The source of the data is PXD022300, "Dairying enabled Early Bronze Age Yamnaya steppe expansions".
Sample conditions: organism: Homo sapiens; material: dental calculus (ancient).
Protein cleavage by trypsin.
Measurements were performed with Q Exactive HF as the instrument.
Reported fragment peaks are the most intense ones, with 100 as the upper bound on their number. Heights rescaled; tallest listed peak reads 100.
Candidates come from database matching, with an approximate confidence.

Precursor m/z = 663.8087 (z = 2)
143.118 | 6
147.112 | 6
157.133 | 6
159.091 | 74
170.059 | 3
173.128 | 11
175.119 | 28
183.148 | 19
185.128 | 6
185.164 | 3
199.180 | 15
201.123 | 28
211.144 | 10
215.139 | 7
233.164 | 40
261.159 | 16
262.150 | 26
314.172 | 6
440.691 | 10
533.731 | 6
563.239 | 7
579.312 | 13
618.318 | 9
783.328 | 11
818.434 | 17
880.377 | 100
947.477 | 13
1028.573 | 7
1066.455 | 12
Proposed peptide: FIWPGYGEN(+0.98)SR (prob. 50%); else FLWPGYGEN(+0.98)SR (prob. 50%)
The sequence fits with Ile and with Leu.
Neutral mass: 1325.603 Da
Fragment matches, taking the likeliest candidate:
y1 175.119
y2 262.150
y5 563.239
y7 783.328
y8 880.377
y8++ 440.691
y9 1066.455
y9++ 533.731
b2 261.159
a2 233.164
imm(W) 159.091